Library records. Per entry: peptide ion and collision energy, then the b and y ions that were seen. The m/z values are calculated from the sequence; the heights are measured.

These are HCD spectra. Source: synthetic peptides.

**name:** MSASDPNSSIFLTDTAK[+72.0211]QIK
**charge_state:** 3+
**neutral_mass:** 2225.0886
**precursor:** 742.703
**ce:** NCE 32
mz	RelativeIntensity %	label
1734.927	1	y15
1637.875	1	y14
1523.832	1	y13
1466.647	1	b14
1436.800	3	y12
1351.620	1	b13
1349.767	3	y11
1250.572	3	b12
1236.683	40	y10
1137.488	13	b11
1089.615	29	y9
1004.515	1	y18++
990.420	24	b10
983.957	1	b18++
976.531	100	y8
919.927	1	b17++
877.336	18	b9
875.483	58	y7
867.967	1	y15++
790.304	8	b8
760.456	38	y6
703.272	7	b7
659.409	32	y5
618.845	1	y10++
589.229	2	b6
588.372	41	y4
545.311	1	y9++
492.176	17	b5
488.769	1	y8++
438.245	2	y7++
388.255	23	y3
380.732	2	y6++
377.149	5	b4
330.208	1	y5++
294.689	1	y4++
290.117	8	b3
260.197	15	y2
219.080	24	b2
147.113	39	y1

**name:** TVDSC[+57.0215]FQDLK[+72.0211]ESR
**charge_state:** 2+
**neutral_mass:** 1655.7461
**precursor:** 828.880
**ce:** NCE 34
mz	RelativeIntensity %	label
947.479	100	y7
474.243	1	y7++
262.151	1	y2
201.123	3	b2
175.119	8	y1

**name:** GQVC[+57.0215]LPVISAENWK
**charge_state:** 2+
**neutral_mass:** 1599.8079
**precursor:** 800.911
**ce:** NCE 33
mz	RelativeIntensity %	label
1415.735	6	y12
1316.667	16	y11
1156.636	13	y10
1043.552	100	y9
1025.545	3	b10
946.499	5	y8
847.431	18	y7
754.392	1	b7
734.347	23	y6
655.323	1	b6
647.315	9	y5
576.278	8	y4
558.270	7	b5
522.280	4	y9++
447.235	12	y3
445.186	5	b4
333.192	5	y2
285.156	17	b3
186.087	49	b2
147.113	9	y1

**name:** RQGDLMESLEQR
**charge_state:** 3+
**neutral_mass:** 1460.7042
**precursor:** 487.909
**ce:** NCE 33
mz	RelativeIntensity %	label
917.415	5	b8
892.419	6	y7
830.383	14	b7
761.379	52	y6
701.340	44	b6
632.336	68	y5
570.299	100	b5
545.304	22	y4
459.211	2	b8++
457.215	98	b4
432.220	43	y3
303.178	39	y2
285.167	4	b2
273.156	2	y4++
175.119	46	y1

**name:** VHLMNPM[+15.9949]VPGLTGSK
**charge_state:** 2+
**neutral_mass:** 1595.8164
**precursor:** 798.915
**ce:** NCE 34
mz	RelativeIntensity %	label
1360.696	9	y13
1247.612	14	y12
1116.572	10	y11
1002.529	27	y10
839.390	6	b7
758.441	7	y8
659.372	86	y7
595.302	9	b5
501.768	6	y10++
481.259	9	b4
392.214	14	y4
350.219	66	b3
291.166	8	y3
237.135	100	b2
234.145	18	y2
147.113	19	y1

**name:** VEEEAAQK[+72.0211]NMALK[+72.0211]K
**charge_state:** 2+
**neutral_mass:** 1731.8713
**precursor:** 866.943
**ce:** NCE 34
mz	RelativeIntensity %	label
1504.768	12	y12
1375.725	16	y11
1273.573	2	b11
1246.682	41	y10
1175.645	59	y9
1104.608	45	y8
976.550	63	y7
957.452	5	b8
776.433	55	y6
757.336	5	b7
662.391	25	y5
629.278	11	b6
558.241	10	b5
531.350	43	y4
487.203	16	b4
460.313	52	y3
358.161	32	b3
347.229	99	y2
229.118	100	b2
147.113	26	y1